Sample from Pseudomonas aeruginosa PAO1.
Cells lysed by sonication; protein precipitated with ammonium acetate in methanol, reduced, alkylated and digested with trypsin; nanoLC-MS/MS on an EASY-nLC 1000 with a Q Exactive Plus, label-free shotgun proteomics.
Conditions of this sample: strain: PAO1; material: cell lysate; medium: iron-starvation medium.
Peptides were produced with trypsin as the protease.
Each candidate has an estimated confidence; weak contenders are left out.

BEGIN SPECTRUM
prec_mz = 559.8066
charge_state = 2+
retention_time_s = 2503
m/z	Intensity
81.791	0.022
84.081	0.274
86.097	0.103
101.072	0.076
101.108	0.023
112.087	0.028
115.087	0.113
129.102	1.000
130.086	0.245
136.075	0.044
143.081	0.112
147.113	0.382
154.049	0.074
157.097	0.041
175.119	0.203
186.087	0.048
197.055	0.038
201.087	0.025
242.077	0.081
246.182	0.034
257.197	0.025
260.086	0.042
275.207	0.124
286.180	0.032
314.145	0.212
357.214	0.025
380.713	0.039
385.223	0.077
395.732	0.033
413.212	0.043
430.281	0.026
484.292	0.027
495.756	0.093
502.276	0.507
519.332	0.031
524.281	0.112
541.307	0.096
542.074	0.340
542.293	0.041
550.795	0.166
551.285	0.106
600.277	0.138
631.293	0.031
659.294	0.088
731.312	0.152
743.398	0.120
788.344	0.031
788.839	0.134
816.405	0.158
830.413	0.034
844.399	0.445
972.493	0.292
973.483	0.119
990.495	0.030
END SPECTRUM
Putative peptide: AAADRDMLKK, 0.90
Monoisotopic mass: 1117.5914 Da
Share of listed intensity explained: 59%
Bond coverage: 7 of 9
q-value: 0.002
Source protein: Skp-like protein (PA3647, Q9HXY5)
Residues: 111-120
Organism: Pseudomonas aeruginosa
Fragment matches: imm K-NH3 = 84.081, imm L/I = 86.097, imm K = 101.108, imm R-NH3 = 112.087, a2 = 115.087, y1-H2O = 129.102, y1-NH3 = 130.086, b2 = 143.081, y1 = 147.113, y2-H2O = 257.197, y2 = 275.207, y6^2 = 395.732, y4 = 519.332, y9^2 = 524.281, p-H2O^2 = 550.795, p-NH3^2 = 551.285, b6 = 600.277, b7 = 731.312, a8 = 816.405, b8 = 844.399, b9 = 972.493